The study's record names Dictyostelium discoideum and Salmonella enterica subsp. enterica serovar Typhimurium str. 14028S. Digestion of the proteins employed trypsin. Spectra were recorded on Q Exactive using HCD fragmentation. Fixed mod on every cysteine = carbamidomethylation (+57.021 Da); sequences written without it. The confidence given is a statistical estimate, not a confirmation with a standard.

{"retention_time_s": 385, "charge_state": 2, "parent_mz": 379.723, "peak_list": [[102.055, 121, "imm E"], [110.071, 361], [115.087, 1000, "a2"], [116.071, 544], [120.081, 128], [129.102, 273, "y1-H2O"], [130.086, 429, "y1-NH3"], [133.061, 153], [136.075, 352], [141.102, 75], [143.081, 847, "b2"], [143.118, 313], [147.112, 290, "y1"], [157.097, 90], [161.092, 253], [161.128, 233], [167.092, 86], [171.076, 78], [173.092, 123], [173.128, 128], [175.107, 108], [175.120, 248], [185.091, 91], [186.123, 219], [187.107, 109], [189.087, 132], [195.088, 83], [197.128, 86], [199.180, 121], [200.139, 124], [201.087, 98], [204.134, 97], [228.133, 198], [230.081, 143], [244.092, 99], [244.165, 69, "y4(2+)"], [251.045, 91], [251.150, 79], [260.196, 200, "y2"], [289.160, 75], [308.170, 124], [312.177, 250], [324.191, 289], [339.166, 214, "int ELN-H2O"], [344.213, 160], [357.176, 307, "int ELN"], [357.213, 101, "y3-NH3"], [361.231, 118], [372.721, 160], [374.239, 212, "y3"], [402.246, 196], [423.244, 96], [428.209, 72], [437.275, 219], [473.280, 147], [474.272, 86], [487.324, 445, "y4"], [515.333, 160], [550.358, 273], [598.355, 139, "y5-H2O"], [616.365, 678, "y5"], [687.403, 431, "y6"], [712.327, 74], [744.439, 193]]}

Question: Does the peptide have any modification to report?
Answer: No, there is none to report.

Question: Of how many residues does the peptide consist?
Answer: It has 7 residues.

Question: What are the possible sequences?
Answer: AAELNIK - 0.99

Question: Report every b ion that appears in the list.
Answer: b2.